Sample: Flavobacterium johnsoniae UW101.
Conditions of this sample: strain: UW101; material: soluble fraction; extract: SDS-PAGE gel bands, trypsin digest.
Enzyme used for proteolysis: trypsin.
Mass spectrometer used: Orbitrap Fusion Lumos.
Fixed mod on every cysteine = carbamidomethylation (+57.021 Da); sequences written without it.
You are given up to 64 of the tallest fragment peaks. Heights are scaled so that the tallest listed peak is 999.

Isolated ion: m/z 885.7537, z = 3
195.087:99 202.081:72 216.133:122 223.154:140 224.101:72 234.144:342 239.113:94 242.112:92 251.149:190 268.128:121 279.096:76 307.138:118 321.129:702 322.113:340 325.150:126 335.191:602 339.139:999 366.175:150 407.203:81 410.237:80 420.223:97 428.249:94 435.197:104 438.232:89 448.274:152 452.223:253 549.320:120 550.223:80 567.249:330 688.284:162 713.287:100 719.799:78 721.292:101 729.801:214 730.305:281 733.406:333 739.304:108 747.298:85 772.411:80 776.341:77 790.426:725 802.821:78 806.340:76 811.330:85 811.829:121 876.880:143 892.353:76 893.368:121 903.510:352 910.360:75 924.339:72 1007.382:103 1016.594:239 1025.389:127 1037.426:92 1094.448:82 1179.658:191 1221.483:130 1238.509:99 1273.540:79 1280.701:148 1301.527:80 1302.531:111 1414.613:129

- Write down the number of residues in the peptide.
  Length: 24 residues.

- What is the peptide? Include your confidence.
  1. SNHLDYYSNSGHTYLLGPSTITSK, probability 0.99

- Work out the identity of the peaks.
  - 195.087: int GH
- 202.081: b2+
- 216.133: y2-H2O+
- 223.154: int HL-CO
- 224.101: int GPS-H2O
- 234.144: y2+
- 239.113: int HT
- 242.112: int GPS
- 251.149: int HL
- 279.096: int DY
- 321.129: b3-H2O+
- 322.113: b3-NH3+
- 335.191: y3+
- 339.139: b3+
- 366.175: int HLD
- 435.197: b4-NH3+
- 448.274: y4+
- 452.223: b4+
- 549.320: y5+
- 550.223: b5-NH3+
- 567.249: b5+
- 688.284: b12++
- 713.287: b6-NH3+
- 729.801: b13-H2O++
- 730.305: b6+
- 733.406: y7+
- 772.411: y8-H2O+
- 790.426: y8+
- 811.330: b14-H2O++
- 811.829: b14-NH3++
- 876.880: b15++
- 893.368: b7+
- 903.510: y9+
- 1016.594: y10+
- 1094.448: b9+
- 1179.658: y11+
- 1221.483: b11-NH3+
- 1238.509: b11+
- 1280.701: y12+

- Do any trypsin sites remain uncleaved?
  Missed cleavages: none.

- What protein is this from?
  OstA family protein (Fjoh_2592, A5FGP3), residues 177 to 200.